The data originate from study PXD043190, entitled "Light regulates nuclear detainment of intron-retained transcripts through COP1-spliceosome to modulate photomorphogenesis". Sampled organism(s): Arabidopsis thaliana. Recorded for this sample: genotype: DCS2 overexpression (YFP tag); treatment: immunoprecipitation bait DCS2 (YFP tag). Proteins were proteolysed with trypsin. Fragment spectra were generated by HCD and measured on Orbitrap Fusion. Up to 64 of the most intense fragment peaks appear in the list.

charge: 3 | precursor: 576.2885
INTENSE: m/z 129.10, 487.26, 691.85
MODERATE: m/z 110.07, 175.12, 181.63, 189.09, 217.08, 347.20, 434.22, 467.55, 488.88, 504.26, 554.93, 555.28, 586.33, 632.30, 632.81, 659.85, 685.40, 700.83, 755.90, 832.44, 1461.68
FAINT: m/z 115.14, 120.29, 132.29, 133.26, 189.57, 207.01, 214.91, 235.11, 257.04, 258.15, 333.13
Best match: SEKPSQTHM[Oxidation]VVPSQR
Assignment confidence: confident, 99%
Modifications: oxidation on M9
Formula: C71H119N23O25S
Theoretical neutral mass: 1725.8468 Da
Explained intensity: 45%
Bonds covered: 7 of 14
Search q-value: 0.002
Protein: Trifunctional UDP-glucose 4,6-dehydratase/UDP-4-keto-6-deoxy-D-glucose 3,5-epimerase/UDP-4-keto-L-rhamnose-reductase RHM1 (RHM1, Q9SYM5)
Protein positions: 361-375
Organism: Arabidopsis thaliana
Measured neutral mass: 1725.844 Da
Specificity: one end was not made by the enzyme
Order taken from the database: S1-E2, P4-H8, P12-Q14
Peak labels: y12²⁺ at 691.85 | y4 at 487.26 | y12-CH4SO²⁺ at 659.85 | y6 at 685.40 | y5 at 586.33 | y7 at 832.44 | y1 at 175.12 | a2 at 189.09 | Imm-H at 110.07 | b2 at 217.08 | y13²⁺ at 755.90 | y13³⁺ at 504.26